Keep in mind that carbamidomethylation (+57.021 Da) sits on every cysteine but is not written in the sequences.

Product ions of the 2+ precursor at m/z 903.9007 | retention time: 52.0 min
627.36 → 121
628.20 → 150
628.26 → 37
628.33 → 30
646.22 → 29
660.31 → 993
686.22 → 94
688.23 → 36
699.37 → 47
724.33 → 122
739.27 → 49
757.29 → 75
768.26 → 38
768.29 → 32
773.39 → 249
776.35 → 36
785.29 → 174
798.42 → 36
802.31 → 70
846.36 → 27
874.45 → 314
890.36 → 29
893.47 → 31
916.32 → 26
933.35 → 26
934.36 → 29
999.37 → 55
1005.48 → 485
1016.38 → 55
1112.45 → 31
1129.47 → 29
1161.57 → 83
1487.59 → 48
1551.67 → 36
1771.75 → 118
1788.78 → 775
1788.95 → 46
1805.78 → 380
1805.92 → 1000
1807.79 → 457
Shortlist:
1. QQCNDGVMTLPECVR | 0.90
PTMs: only the fixed ones | Chemical formula: C71H119N23O26S3 | Calculated monoisotopic mass: 1805.7859 Da | Explained intensity: 41% | Measured neutral mass: 1805.787 Da | Order not fixed by the main ion series: Q1-D5, G6-V7, P11-R15
What each peak is: 646.22 = b5 | 660.31 = y5 | 686.22 = b6-NH3 | 773.39 = y6 | 785.29 = b7-NH3 | 802.31 = b7 | 874.45 = y7 | 916.32 = b8-NH3 | 933.35 = b8 | 934.36 = b8 M+1 | 1005.48 = y8 | 1016.38 = b9-H2O | 1129.47 = b10-H2O | 1161.57 = y10

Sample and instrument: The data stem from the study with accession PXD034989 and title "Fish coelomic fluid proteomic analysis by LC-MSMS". The protease used was trypsin. MS instrument: timsTOF Pro.